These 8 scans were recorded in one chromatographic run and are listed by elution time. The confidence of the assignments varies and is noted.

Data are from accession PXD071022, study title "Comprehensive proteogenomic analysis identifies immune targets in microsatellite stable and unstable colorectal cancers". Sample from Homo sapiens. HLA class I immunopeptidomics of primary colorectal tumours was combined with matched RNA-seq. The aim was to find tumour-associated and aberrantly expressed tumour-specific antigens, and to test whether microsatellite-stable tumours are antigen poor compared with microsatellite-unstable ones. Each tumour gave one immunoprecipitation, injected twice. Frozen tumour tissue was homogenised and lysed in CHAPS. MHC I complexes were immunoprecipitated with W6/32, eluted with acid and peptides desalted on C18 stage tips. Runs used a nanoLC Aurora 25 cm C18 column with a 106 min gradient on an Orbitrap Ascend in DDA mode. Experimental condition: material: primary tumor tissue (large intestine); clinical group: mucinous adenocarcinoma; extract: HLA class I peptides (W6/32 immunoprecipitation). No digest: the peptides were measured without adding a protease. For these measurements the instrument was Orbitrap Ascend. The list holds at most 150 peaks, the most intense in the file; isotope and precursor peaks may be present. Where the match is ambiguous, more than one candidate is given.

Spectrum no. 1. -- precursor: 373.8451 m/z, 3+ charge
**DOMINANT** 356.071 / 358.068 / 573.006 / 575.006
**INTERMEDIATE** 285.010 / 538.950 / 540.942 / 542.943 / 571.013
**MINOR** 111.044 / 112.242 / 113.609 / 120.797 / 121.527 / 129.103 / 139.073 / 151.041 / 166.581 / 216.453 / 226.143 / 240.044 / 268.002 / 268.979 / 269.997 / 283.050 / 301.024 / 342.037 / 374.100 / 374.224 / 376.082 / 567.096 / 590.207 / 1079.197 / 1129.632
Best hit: not identified

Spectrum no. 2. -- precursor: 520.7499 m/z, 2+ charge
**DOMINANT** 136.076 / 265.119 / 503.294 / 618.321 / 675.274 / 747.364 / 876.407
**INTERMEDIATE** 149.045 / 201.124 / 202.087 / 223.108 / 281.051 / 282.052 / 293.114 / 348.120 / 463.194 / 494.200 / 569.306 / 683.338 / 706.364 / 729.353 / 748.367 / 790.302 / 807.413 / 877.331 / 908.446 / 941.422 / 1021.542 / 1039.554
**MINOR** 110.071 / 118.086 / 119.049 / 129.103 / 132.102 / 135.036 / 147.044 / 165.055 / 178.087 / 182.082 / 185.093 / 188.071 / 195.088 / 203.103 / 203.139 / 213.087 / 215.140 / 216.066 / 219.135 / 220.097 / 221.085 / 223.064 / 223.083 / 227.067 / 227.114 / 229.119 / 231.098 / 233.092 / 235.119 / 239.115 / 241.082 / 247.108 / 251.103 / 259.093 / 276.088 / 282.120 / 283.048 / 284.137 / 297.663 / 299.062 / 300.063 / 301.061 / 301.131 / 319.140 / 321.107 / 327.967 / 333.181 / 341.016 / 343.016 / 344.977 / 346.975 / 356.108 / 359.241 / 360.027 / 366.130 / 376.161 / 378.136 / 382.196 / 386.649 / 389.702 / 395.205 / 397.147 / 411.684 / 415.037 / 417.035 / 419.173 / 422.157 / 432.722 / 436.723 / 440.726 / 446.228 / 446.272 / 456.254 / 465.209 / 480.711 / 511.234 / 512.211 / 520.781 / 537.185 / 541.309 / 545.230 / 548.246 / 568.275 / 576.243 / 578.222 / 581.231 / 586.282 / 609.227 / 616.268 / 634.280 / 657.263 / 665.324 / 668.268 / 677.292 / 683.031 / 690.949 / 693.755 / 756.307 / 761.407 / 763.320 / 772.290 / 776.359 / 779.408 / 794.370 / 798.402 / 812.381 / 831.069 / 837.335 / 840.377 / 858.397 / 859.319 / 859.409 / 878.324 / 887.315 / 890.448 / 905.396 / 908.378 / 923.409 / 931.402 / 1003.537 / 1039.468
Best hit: VEEPHTETV [90%]
Monoisotopic mass: 1039.4822 Da
Protein match: Alpha-2-macroglobulin (A2M, P01023)
Location: 723-731
Taxon: Homo sapiens
Ions assigned:
110.071	H immonium
118.086	y1
201.124	a2
219.135	y2
229.119	b2
411.684	b7 2+
568.275	y5-H2O
586.282	y5
665.324	y6-H2O
683.338	y6
794.370	y7-H2O
812.381	y7
905.396	b8-H2O
923.409	b8
941.422	y8
Looks chimeric with: YEEDGSRAI, 2+, precursor 520.24. Ions: y1 132.102, y2 203.139, b2 293.114, y3 359.241, b3 422.157, y4 446.272, y5 503.294, b4 537.185, y6 618.321, y7 747.364, b7 837.335, y8 876.407, b8 908.378

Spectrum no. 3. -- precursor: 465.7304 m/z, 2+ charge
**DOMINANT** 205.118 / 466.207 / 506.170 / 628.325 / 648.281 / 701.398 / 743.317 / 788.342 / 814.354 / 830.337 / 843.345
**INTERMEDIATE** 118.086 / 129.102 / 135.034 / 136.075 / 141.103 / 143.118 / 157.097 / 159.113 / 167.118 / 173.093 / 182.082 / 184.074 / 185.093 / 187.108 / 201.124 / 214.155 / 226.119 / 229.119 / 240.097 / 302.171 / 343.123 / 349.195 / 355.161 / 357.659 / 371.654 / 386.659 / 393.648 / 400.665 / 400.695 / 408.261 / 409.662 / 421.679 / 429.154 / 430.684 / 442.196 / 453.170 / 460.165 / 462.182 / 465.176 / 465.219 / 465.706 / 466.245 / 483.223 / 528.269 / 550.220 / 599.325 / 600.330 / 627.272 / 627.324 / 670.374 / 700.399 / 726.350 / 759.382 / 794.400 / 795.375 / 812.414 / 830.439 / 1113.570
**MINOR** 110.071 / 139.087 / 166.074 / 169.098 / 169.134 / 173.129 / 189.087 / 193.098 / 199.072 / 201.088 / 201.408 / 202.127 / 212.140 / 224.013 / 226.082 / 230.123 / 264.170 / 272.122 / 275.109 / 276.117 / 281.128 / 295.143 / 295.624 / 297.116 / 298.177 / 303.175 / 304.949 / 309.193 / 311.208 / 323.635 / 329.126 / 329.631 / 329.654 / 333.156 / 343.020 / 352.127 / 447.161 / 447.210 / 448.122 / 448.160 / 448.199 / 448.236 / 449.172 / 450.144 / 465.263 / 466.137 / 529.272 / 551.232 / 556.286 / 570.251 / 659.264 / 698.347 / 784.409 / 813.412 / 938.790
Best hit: SPQEQGVSV [90%]
Monoisotopic mass: 929.4454 Da
Protein match: Zinc finger protein 318 (ZNF318, Q5VUA4)
Location: 1907-1915
Taxon: Homo sapiens
Ions assigned:
118.086	y1
157.097	a2
185.093	b2
187.108	y2-H2O
205.118	y2
295.143	b3-H2O
442.196	b4
570.251	b5
627.272	b6
698.347	a7
726.350	b7
795.375	b8-H2O

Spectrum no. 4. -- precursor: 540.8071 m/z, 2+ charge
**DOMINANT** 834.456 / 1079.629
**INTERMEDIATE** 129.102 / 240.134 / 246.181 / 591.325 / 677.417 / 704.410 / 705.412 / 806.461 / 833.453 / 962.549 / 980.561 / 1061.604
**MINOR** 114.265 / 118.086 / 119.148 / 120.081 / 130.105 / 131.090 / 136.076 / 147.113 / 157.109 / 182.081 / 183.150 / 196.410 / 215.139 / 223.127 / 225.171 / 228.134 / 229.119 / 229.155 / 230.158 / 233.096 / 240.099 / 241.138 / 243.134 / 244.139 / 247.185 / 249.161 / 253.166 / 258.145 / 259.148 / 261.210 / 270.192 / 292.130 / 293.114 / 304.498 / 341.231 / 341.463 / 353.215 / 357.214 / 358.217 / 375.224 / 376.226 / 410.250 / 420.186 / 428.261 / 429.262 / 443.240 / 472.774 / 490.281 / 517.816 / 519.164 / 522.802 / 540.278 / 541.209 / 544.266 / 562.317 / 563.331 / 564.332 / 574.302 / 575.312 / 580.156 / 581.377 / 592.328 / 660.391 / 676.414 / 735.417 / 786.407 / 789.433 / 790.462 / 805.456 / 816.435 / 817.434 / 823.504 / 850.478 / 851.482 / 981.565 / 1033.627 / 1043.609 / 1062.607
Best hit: APALHTLETK [70%]
Ions assigned:
129.102	y1-H2O
130.105	y1-H2O M+1
147.113	y1
240.134	b3
241.138	b3 M+1
353.215	b4
490.281	b5
563.331	a6
574.302	y5-NH3
591.325	b6
592.328	b6 M+1
676.414	a7
704.410	b7
805.456	a8
833.453	b8

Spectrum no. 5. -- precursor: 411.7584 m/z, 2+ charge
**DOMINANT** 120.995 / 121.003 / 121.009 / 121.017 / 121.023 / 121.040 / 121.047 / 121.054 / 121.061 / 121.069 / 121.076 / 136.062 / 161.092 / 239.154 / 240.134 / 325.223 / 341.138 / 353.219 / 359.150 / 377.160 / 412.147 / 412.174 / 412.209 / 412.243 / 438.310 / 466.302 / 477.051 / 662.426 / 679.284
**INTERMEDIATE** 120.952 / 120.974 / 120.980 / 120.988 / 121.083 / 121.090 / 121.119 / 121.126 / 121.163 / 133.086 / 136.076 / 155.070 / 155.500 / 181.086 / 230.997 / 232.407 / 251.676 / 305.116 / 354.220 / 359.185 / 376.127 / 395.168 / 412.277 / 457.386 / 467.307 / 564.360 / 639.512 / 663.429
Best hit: IPAALPVAA [45%]
Ions assigned:
161.092	y2
325.223	a4
353.219	b4
354.220	b4 M+1
438.310	a5
466.302	b5
467.307	b5 M+1
662.426	b7
663.429	b7 M+1

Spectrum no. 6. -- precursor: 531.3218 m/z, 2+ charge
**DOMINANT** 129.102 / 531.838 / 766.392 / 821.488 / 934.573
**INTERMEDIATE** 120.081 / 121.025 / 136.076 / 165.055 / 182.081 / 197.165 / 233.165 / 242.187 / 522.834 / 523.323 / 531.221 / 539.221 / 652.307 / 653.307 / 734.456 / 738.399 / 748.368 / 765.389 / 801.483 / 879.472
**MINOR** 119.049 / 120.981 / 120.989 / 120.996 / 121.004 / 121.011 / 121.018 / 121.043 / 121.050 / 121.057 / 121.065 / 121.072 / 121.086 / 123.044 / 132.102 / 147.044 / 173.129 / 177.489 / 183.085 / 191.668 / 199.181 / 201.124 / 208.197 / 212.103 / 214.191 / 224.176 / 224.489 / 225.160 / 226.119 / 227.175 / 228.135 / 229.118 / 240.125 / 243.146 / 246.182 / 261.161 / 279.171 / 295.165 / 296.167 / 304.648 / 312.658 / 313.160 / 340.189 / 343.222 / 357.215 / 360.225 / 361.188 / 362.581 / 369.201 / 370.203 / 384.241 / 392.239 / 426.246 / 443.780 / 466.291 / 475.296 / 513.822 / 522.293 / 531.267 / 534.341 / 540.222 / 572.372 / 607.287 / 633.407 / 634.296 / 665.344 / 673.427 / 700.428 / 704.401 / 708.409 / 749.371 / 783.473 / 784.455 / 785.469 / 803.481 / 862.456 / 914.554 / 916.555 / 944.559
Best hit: FLQTVINKV [90%]
Monoisotopic mass: 1060.6281 Da
Protein match: Dedicator of cytokinesis protein 1 (DOCK1, Q14185)
Location: 360-368
Taxon: Homo sapiens
Ions assigned:
120.081	F immonium
233.165	a2
243.146	b2-H2O
246.182	y2
261.161	b2
360.225	y3
392.239	y7-H2O 2+
572.372	y5
673.427	y6
783.473	y7-H2O
784.455	y7-NH3
801.483	y7
944.559	b8

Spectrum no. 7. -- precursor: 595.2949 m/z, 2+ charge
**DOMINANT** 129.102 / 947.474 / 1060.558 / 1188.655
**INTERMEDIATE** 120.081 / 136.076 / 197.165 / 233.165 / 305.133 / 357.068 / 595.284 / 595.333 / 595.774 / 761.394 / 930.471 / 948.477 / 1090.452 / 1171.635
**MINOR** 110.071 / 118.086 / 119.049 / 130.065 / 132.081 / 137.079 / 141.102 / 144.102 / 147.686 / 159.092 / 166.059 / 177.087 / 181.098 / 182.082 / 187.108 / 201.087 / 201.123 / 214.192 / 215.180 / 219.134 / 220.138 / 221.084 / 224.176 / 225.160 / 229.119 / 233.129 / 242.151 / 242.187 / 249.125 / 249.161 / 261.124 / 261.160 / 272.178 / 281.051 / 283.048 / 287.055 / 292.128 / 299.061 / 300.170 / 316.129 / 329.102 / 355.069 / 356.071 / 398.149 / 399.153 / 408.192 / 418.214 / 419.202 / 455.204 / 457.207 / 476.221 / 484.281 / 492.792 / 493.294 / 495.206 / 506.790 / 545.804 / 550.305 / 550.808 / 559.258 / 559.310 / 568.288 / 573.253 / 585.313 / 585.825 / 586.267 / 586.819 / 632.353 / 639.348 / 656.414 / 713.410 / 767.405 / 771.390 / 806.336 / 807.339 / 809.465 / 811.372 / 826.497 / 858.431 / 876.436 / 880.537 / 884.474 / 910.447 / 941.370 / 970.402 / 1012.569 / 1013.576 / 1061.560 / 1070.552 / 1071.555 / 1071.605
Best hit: no confident match

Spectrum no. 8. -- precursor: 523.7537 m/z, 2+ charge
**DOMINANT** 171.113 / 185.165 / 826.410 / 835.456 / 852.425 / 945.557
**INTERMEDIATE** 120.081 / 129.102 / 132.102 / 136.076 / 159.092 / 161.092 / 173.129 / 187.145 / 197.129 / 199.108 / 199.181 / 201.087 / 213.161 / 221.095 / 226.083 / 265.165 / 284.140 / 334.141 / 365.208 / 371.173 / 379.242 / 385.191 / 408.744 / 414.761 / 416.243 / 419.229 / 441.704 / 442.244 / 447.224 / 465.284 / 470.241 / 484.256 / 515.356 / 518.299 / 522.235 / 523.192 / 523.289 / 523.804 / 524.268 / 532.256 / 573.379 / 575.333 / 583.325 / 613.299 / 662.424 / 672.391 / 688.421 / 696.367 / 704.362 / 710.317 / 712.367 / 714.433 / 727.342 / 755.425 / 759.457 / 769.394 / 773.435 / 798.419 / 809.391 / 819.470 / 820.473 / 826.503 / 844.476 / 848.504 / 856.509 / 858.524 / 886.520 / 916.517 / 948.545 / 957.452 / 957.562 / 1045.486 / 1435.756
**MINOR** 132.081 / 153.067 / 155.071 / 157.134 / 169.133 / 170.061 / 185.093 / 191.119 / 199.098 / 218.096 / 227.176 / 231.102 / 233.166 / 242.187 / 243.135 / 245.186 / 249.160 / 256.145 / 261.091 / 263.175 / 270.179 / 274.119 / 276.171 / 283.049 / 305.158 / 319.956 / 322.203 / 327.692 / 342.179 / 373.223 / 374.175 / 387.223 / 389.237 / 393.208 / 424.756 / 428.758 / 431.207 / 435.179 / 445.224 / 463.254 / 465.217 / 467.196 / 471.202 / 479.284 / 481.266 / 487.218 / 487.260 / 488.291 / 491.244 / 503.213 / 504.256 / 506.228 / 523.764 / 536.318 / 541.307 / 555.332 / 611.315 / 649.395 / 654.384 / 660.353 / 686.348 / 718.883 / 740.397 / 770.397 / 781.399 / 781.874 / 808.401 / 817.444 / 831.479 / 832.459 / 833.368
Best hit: VPSWLENMA [90%]
Monoisotopic mass: 1045.4903 Da
Ions assigned:
159.092	W immonium
169.133	a2
197.129	b2
221.095	y2
442.244	a4
470.241	b4
555.332	a5
583.325	b5
712.367	b6
798.419	a7
808.401	b7-H2O
809.391	b7-NH3
826.410	b7
957.452	b8
Looks chimeric with: TPWFKIIAA, 2+, precursor 523.81. Ions: y2 161.092, b2 199.108, b3 385.191, y5 515.356, b4 532.256, b5 660.353, y6 662.424, b6 773.435, y7 848.504, b7 886.520, y8 945.557, b8 957.562